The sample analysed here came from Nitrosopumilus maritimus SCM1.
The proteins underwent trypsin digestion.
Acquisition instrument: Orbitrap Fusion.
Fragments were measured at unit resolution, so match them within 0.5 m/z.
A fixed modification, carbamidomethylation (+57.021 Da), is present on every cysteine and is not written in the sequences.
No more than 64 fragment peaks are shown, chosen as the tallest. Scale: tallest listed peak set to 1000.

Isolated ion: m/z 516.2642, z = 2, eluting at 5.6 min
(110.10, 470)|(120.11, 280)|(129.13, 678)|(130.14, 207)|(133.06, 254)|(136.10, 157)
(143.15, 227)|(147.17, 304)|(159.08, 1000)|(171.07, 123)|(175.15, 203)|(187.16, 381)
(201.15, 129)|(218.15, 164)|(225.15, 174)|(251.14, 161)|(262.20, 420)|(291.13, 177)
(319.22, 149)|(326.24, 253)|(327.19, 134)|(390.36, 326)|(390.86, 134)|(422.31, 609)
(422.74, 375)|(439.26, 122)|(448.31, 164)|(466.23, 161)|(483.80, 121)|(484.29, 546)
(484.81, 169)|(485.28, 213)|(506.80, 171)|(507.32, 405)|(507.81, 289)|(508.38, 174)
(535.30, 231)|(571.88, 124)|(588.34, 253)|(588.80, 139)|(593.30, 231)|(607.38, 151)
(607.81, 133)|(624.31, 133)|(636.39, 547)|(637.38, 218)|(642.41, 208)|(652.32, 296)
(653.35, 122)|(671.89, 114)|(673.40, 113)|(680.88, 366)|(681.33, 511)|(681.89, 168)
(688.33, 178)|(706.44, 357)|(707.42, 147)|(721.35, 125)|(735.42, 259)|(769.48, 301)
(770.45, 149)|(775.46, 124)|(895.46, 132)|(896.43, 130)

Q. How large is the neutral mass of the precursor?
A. Using (m/z − 1.00728) × 2, the mass is 1030.514 Da.

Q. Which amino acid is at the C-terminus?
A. K = lysine.

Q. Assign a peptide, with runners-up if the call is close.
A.
  STHLEVM[Oxidation]AK, almost certain, 99%

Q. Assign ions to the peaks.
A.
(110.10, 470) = immonium H|(120.11, 280) = none|(129.13, 678) = y1-H2O|(130.14, 207) = none|(133.06, 254) = none|(136.10, 157) = none
(143.15, 227) = none|(147.17, 304) = y1|(159.08, 1000) = none|(171.07, 123) = b2-H2O|(175.15, 203) = none|(187.16, 381) = none
(201.15, 129) = y2-NH3|(218.15, 164) = y2|(225.15, 174) = none|(251.14, 161) = none|(262.20, 420) = none|(291.13, 177) = none
(319.22, 149) = none|(326.24, 253) = b3|(327.19, 134) = none|(390.36, 326) = none|(390.86, 134) = none|(422.31, 609) = y7^2
(422.74, 375) = none|(439.26, 122) = b4|(448.31, 164) = none|(466.23, 161) = none|(483.80, 121) = none|(484.29, 546) = none
(484.81, 169) = none|(485.28, 213) = none|(506.80, 171) = none|(507.32, 405) = precursor-H2O^2|(507.81, 289) = none|(508.38, 174) = none
(535.30, 231) = none|(571.88, 124) = none|(588.34, 253) = none|(588.80, 139) = none|(593.30, 231) = y5|(607.38, 151) = none
(607.81, 133) = none|(624.31, 133) = none|(636.39, 547) = none|(637.38, 218) = none|(642.41, 208) = none|(652.32, 296) = none
(653.35, 122) = none|(671.89, 114) = none|(673.40, 113) = none|(680.88, 366) = none|(681.33, 511) = none|(681.89, 168) = none
(688.33, 178) = none|(706.44, 357) = y6|(707.42, 147) = y6+i|(721.35, 125) = none|(735.42, 259) = none|(769.48, 301) = none
(770.45, 149) = none|(775.46, 124) = none|(895.46, 132) = none|(896.43, 130) = none

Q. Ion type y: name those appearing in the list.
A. y1, y2, y5, y6 and y7.

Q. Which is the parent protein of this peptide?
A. Large ribosomal subunit protein uL4 (rpl4, A9A5J3), residues 261 to 269.

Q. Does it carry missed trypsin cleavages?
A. Count: 0.